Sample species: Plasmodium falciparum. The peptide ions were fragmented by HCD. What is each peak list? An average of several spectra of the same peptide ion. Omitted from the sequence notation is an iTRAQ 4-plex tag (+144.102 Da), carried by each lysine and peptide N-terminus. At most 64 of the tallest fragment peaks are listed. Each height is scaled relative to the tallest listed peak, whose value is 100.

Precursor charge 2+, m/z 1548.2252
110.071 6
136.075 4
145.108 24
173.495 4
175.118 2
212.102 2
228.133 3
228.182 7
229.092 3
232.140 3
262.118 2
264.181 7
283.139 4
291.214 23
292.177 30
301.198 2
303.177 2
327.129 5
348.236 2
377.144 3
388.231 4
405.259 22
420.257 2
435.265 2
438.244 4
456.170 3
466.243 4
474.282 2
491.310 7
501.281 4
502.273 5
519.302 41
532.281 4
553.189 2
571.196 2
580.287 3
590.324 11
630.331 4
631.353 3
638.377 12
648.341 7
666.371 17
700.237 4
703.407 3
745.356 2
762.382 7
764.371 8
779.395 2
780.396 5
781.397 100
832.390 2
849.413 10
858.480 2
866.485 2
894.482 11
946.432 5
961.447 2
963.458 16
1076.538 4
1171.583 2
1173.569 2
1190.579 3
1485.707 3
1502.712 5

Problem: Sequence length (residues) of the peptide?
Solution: Residue count: 24.

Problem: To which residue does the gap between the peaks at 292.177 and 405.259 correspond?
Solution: The gap equals 113.082 and corresponds to leucine or isoleucine (L/I), which has a residue mass of 113.084.

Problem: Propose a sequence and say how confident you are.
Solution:
1. FLNFDIPNDEDEPTNNINSNENNK - confident

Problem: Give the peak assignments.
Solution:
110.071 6 unassigned
136.075 4 unassigned
145.108 24 whole tag
173.495 4 unassigned
175.118 2 unassigned
212.102 2 internal PN
228.133 3 internal LN
228.182 7 unassigned
229.092 3 internal NN
232.140 3 unassigned
262.118 2 internal NF
264.181 7 a1
283.139 4 unassigned
291.214 23 y1
292.177 30 b1
301.198 2 unassigned
303.177 2 unassigned
327.129 5 internal PND
348.236 2 unassigned
377.144 3 internal NFD
388.231 4 y2-NH3
405.259 22 b2
420.257 2 unassigned
435.265 2 unassigned
438.244 4 unassigned
456.170 3 internal PNDE
466.243 4 unassigned
474.282 2 unassigned
491.310 7 a3
501.281 4 y3-H2O
502.273 5 b3-NH3
519.302 41 b3
532.281 4 unassigned
553.189 2 unassigned
571.196 2 internal PNDED
580.287 3 unassigned
590.324 11 unassigned
630.331 4 y4-H2O
631.353 3 unassigned
638.377 12 a4
648.341 7 y4
666.371 17 b4
700.237 4 internal PNDEDE
703.407 3 unassigned
745.356 2 y5-NH3
762.382 7 y5
764.371 8 b5-NH3
779.395 2 unassigned
780.396 5 unassigned
781.397 100 b5
832.390 2 y6-NH3
849.413 10 y6
858.480 2 unassigned
866.485 2 a6
894.482 11 b6
946.432 5 y7-NH3
961.447 2 unassigned
963.458 16 y7
1076.538 4 y8
1171.583 2 unassigned
1173.569 2 unassigned
1190.579 3 y9
1485.707 3 y12-NH3
1502.712 5 y12

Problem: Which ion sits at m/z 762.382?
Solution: Peak at m/z 762.382, assigned y5: the last 5 residues (NENNK), charge 1+.